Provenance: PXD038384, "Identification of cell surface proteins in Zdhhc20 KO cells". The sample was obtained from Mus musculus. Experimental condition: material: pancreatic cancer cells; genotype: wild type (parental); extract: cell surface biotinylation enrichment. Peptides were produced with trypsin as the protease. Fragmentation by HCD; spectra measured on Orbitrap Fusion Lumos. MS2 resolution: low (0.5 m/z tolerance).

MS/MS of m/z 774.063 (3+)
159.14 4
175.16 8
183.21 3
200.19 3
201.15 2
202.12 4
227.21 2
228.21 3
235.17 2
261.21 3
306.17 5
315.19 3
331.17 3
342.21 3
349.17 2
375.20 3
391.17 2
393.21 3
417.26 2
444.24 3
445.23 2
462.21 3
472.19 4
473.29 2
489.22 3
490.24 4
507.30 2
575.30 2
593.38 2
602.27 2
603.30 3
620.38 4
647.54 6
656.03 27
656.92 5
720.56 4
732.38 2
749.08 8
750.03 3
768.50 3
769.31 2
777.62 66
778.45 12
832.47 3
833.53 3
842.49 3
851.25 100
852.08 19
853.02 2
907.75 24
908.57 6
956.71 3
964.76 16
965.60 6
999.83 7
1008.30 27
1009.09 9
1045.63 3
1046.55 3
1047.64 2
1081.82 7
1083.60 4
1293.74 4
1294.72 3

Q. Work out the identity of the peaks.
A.
159.14,b2
175.16,y1
228.21,y2-H2O
306.17,b3
342.21,y3-NH3
393.21,b4
489.22,b5-H2O
490.24,b5-NH3
507.30,b5
593.38,y5
603.30,b6-NH3
620.38,b6
656.03,y11++
720.56,y12++
749.08,y13++
777.62,y14++
832.47,y7-H2O
833.53,y7-NH3
851.25,y15++
907.75,y16++
964.76,y17++
1008.30,y18++
1081.82,y19++
1083.60,y9-NH3
1293.74,y11-NH3
1294.72,y11-NH3 M+1

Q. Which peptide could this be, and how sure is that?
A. SAFSNLFGGEPLSYTRFSLAR - 99%

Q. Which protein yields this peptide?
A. Transferrin receptor protein 1 (Tfrc, Q62351), residues 7 to 27.

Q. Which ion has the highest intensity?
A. m/z: 851.25 | Ion: y15++ | Description: the last 15 residues (FGGEPLSYTRFSLAR), charge 2+

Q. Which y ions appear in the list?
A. y1, y5, y11, y12, y13, y14, y15, y16, y17, y18 and y19.

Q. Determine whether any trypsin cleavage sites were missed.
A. Missed cleavages: 1; C-terminal to R16.